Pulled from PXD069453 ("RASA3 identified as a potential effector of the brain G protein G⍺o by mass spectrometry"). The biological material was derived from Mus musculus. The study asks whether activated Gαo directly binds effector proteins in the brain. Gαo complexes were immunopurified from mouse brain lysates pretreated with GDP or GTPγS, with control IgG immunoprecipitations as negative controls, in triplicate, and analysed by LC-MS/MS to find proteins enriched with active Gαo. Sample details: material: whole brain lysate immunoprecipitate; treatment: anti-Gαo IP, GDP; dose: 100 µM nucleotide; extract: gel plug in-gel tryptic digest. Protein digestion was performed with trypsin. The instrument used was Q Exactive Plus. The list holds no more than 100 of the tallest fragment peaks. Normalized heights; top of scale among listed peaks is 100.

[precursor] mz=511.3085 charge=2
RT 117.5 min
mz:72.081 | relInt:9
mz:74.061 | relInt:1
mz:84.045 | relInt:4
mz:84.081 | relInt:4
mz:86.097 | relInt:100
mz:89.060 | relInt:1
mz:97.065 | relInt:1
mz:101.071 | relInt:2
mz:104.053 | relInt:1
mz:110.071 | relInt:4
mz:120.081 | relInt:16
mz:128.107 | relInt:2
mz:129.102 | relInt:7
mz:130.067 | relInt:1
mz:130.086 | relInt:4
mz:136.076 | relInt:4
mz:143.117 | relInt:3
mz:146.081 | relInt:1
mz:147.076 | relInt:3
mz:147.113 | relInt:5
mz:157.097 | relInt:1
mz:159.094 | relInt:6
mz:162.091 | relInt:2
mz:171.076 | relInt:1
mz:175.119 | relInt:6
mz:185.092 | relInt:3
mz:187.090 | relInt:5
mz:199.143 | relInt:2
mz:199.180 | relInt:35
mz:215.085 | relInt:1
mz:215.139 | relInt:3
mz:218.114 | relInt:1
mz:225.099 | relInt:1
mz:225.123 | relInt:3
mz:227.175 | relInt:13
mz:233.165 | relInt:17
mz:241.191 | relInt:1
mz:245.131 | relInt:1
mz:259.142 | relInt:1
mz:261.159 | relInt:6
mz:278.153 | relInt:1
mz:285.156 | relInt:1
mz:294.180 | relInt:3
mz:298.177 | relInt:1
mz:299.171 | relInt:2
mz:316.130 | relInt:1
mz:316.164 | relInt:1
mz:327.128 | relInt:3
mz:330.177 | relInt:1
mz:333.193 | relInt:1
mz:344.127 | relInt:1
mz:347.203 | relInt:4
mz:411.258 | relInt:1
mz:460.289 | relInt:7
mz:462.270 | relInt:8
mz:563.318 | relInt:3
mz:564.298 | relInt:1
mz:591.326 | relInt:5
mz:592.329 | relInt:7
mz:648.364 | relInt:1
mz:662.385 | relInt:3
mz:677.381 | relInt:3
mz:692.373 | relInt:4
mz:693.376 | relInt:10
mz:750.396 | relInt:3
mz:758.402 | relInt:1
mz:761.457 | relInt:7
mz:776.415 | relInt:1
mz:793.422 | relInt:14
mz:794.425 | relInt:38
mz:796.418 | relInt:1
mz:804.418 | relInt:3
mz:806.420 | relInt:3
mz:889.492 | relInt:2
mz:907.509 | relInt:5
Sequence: FIVVTPAFK
Assignment confidence: 0.99
Intensity explained: 45%; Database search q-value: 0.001; Protein: Bridge-like lipid transfer protein family member 1 (Bltp1, A2AAE1); Protein positions: 2150-2158; Species: Mus musculus; Observed mass: 1020.602 Da; Residues whose order the peaks leave open: F1-I2, P6-A7
What each peak is:
immonium V 72.081
immonium T 74.061
immonium K-NH3 84.081
immonium L/I 86.097
immonium F 120.081
y_1-H2O 129.102
y_1-NH3 130.086
y_1 147.113
int. VV 199.143
a_2 233.165
b_2 261.159
y_2 294.180
int. VTP 298.177
int. PAF 316.164
y_4 462.270
y_5 563.318
y_6 662.385
y_7 761.457